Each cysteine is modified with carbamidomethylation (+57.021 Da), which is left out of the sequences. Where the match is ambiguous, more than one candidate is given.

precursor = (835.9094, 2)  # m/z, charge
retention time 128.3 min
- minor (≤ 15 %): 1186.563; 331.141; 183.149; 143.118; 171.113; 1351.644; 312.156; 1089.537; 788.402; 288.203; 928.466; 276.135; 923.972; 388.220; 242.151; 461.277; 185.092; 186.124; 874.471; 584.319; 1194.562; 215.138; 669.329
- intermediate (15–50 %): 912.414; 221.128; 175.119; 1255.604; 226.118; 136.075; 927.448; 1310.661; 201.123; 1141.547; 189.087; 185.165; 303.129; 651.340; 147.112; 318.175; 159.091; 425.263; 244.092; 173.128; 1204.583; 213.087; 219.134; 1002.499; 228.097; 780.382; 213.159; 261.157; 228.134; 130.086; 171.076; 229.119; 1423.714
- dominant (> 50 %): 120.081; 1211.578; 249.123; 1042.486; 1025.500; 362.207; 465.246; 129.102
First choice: SSAGLNVDFESVFGNK
Certainty: confident, 99%
Mods: none | Theoretical neutral mass: 1669.7948 Da | Precursor error: +5.7 ppm | Matched intensity: 34% | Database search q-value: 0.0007 | Observed mass: 1669.804 Da
Fragment matches:
147.112: y1
261.157: y2
318.175: y3
465.246: y4
651.340: y6
780.382: y7
927.448: y8
1042.486: y9
1141.547: y10
1255.604: y11
303.129: b4
129.102: y1-H2O
130.086: y1-NH3
1351.644: y12-NH3
228.097: b3-H2O
242.151: AGL internal
120.081: imm. F

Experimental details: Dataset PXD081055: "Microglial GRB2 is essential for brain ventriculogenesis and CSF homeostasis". The material is from Mus musculus. Conditions of this sample: material: whole brain; genotype: wild type (Grb2 fl/fl control). The proteins were cleaved with trypsin. Acquired on Q Exactive Plus with HCD.